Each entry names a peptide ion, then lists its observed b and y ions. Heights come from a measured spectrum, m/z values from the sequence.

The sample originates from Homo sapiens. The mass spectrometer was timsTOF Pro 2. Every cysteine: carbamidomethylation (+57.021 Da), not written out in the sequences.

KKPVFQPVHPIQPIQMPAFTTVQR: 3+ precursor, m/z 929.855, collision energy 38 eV
402.246 999 y3
460.253 707 y8²⁺
503.294 736 y4
589.803 719 y10²⁺
636.385 631 b11²⁺
700.414 783 b12²⁺
728.445 386 b6
758.901 538 y13²⁺
822.447 672 y7
919.500 362 y8
932.499 538 y16²⁺
1050.540 567 y9
1061.625 491 b9
1178.599 561 y10
1266.183 374 y22²⁺
1271.762 520 b11

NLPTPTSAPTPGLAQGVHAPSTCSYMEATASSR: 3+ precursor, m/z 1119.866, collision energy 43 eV
592.305 434 y6
624.335 316 b6
711.367 614 b7
782.404 788 b8
870.457 509 b18²⁺
905.976 999 b19²⁺
980.505 285 b10
1020.449 422 y19²⁺
1288.597 329 y25²⁺
1466.682 515 y29²⁺
1517.206 484 y30²⁺

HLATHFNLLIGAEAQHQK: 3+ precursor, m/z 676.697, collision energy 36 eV
251.150 935 b2
354.185 597 b6²⁺
411.206 581 b7²⁺
412.230 432 y3
423.235 333 b4
467.748 999 b8²⁺
524.290 681 b9²⁺
540.289 422 y4
560.294 273 b5
580.832 547 b10²⁺
611.326 293 y5
707.362 502 b6
811.406 442 y7
821.405 323 b7
868.427 537 y8
889.471 716 y16²⁺
934.489 358 b8
941.490 542 b17²⁺
981.511 527 y9
1094.595 358 y10

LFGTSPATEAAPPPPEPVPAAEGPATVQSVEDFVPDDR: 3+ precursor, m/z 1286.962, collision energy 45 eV
290.146 205 y2
502.226 999 y4
601.294 339 y5
674.351 687 b7
748.362 379 y6
863.389 317 y7
904.441 384 b9
975.478 45 b10
1046.515 392 b11
1050.498 513 y20²⁺
1091.500 259 y9
1143.568 357 b12
1178.532 187 y10
1240.621 219 b13
1261.606 384 y24²⁺
1405.659 415 y12
1407.185 361 y27²⁺

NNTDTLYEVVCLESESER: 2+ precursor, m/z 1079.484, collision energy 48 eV
330.141 285 b3
391.194 212 y3
445.168 860 b4
546.215 394 b5
607.268 369 y5
659.299 248 b6
736.311 563 y6
822.363 242 b7
849.395 412 y7
951.405 363 b8
1009.425 999 y8
1050.474 406 b9
1108.494 291 y9
1149.542 527 b10
1207.562 115 y10
1336.605 145 y11

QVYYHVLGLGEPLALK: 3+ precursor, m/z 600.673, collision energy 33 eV
260.197 429 y2
444.318 689 y4
541.371 858 y5
691.320 310 b5
727.435 875 y7
735.393 677 b13²⁺
790.388 254 b6
836.477 655 y15²⁺
840.519 999 y8
897.540 745 y9
903.472 401 b7
1010.624 406 y10
1109.693 604 y11

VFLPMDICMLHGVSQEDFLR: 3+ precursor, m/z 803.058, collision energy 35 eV
247.144 734 b2
360.228 270 b3
435.271 576 y3
457.281 590 b4
588.321 414 b5
679.327 270 b11²⁺
796.371 376 y13²⁺
894.432 321 y7
910.427 400 y15²⁺
975.947 404 y16²⁺
976.463 288 b8
993.500 418 y8
1024.474 999 y17²⁺
1050.521 799 y9
1081.016 339 y18²⁺
1187.580 404 y10
1431.705 200 y12
1591.736 209 y13

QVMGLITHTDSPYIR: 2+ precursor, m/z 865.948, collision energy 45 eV
228.134 186 b2
359.175 590 b3
416.196 207 b4
529.280 857 b5
548.319 431 y4
635.351 999 y5
642.364 388 b6
743.412 251 b7
750.378 470 y6
851.426 459 y7
880.471 300 b8
988.485 524 y8
1089.532 126 y9
1096.546 191 b10
1183.578 371 b11
1202.616 415 y10
1315.700 355 y11
1372.722 257 y12
1503.762 229 y13

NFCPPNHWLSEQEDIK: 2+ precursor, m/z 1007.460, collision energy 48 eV
262.119 776 b2
375.224 430 y3
422.149 546 b3
730.298 822 b6
848.400 653 y7
867.357 315 b7
1592.770 999 y13

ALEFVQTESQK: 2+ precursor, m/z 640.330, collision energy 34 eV
275.171 324 y2
314.171 303 b3
362.203 706 y3
461.239 385 b4
491.246 375 y4
560.308 607 b5
592.294 999 y5
720.352 791 y6
819.421 716 y7
966.489 396 y8
1095.532 631 y9

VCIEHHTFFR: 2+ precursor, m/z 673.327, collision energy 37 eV
260.106 652 b2
373.190 547 b3
469.256 773 y3
570.303 363 y4
639.292 405 b5
707.362 337 y5
844.421 505 y6
877.398 184 b7
973.464 999 y7
1024.467 531 b8
1086.548 583 y8
1171.535 389 b9
1246.579 442 y9

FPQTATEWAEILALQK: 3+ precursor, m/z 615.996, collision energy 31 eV
388.255 671 y3
459.293 725 y4
545.272 999 b5
572.377 787 y5
775.362 500 b7
885.540 459 y8
1032.479 787 b9
1161.521 520 b10

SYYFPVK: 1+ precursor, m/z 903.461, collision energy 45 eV
343.234 999 y3
414.166 637 b3
490.302 791 y4
653.366 557 y5
658.287 510 b5